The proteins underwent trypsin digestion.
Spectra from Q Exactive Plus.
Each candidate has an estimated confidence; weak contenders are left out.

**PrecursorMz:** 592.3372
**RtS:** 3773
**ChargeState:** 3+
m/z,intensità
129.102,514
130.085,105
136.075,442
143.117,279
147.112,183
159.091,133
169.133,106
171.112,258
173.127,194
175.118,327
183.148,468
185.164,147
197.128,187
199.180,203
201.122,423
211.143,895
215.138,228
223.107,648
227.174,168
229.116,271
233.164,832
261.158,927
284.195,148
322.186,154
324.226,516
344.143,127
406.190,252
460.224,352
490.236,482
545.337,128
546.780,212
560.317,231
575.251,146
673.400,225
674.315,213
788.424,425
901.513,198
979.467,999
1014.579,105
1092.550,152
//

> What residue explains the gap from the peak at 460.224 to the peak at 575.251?
gap=115.027; residue=aspartate (D); residue mass=115.027

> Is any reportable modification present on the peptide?
None to report.

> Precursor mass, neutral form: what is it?
Using (m/z − 1.00728) × 3, the mass is 1773.990 Da.

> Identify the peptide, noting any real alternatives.
1. FLVPLILPAHVDGNNR (99%)

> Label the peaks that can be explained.
175.118 y1; 233.164 a2; 261.158 b2; 324.226 internal PLI; 406.190 y7++; 460.224 y4; 490.236 y9++; 546.780 y10++; 575.251 y5; 674.315 y6; 979.467 y9; 1092.550 y10

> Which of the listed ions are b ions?
b2.